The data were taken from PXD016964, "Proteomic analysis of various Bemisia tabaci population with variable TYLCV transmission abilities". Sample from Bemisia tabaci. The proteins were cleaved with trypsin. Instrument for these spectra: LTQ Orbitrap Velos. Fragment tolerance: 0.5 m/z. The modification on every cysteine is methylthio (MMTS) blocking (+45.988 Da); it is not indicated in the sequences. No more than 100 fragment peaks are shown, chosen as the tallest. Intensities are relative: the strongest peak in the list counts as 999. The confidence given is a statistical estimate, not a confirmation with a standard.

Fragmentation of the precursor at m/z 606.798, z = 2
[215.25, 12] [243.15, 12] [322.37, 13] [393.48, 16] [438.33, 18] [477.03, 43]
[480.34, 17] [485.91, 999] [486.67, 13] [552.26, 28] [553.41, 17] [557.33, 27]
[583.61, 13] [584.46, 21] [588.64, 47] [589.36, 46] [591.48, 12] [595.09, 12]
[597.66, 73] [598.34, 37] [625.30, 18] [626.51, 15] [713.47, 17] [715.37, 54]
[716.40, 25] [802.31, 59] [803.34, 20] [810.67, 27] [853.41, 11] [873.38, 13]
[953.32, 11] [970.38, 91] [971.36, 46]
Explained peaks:
485.91,y9 2+
552.26,y5
715.37,y6
716.40,y6 isotope
802.31,y7
803.34,y7 isotope
970.38,y9
971.36,y9 isotope
Match: ELPASYNGFSK (confident, 99%)
Modified residues: none
Formula: C55H81N13O18
Cleavages seen: 4 of 10
Order not fixed by the main ion series: E1-L2, P3-A4, N7-K11